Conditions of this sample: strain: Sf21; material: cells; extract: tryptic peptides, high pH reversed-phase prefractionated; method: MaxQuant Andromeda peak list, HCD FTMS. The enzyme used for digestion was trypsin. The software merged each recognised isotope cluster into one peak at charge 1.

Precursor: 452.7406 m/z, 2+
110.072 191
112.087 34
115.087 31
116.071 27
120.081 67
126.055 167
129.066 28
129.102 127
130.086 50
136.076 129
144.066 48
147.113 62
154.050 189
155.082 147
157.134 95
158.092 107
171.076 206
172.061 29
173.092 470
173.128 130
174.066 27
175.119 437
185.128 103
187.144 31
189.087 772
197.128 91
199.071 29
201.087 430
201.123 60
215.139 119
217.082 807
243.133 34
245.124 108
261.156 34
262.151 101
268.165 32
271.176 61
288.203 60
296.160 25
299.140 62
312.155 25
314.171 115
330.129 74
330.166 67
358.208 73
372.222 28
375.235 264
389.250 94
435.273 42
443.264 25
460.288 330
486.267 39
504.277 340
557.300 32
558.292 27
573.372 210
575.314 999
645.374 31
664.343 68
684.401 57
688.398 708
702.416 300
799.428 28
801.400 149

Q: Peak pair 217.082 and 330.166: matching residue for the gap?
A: With a residue mass of 113.084, leucine or isoleucine (L/I) matches the gap of 113.084.

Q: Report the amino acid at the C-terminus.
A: Arginine, R.

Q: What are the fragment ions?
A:
- 575.314: y5
- 217.082: b2
- 189.087: a2
- 688.398: y6
- 173.092: internal AE-CO
- 175.119: y1
- 201.087: internal AE
- 504.277: y4
- 375.235: y3
- 173.128: internal LS-CO
- 215.139: internal EI-CO
- 314.171: internal EIA
- 245.124: y2-NH3
- 158.092: y1-NH3
- 185.128: internal IA
- 262.151: y2
- 157.134: internal IA-CO
- 358.208: y3-NH3
- 330.166: b3
- 201.123: internal LS
- 486.267: y4-H2O
- 112.087: Imm-R-NH3
- 243.133: internal EI
- 557.300: y5-H2O
- 199.071: b2-H2O
- 799.428: y7-H2O
- 558.292: y5-NH3
- 312.155: b3-H2O
- 296.160: internal EIA-H2O

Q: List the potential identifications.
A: SEIAELSR [very high]

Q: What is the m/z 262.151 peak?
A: m/z 262.151: y2, the last 2 residues (SR), charge 1+.